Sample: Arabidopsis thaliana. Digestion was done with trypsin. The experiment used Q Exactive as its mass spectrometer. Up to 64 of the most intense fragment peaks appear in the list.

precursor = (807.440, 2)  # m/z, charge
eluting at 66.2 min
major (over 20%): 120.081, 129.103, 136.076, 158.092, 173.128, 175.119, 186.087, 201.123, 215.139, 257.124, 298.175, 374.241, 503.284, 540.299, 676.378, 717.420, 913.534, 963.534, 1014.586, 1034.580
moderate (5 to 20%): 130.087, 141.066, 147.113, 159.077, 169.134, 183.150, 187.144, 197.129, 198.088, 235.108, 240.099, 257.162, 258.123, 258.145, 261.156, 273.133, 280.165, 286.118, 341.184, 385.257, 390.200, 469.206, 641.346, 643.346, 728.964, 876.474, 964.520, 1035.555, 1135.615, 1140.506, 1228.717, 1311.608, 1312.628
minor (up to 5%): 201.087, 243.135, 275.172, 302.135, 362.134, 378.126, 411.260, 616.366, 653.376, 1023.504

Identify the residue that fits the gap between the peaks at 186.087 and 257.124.
Peak-to-peak difference 71.037; matches alanine (A), residue mass 71.037.

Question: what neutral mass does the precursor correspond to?
That works out to 1612.865 Da: (m/z − 1.00728) × 2.

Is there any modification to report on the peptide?
The answer is no.

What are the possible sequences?
1. NAAETLTPVTLELGGK (99%)

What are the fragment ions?
y9 913.53
b2 186.09
y1-H2O 129.10
a2 158.09
y10 1014.59
b3 257.12
int TPV 298.18
int PVTLE 540.30
y5 503.28
y4 374.24
y7 717.42
y3 261.16
y1 147.11
b3-NH3 240.10
y1-NH3 130.09
y12 1228.72
int TPV-H2O 280.17
b5-H2O 469.21
int LTPV 411.26
y6 616.37
int AET 302.14

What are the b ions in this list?
b2 and b3.

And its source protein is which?
Aldehyde dehydrogenase 22A1 (ALDH22A1, Q0WSF1), residues 287 to 302; number of other genes with the same peptide: 4.

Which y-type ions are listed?
y1, y3, y4, y5, y6, y7, y9, y10 and y12.

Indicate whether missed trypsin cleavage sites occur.
It has none.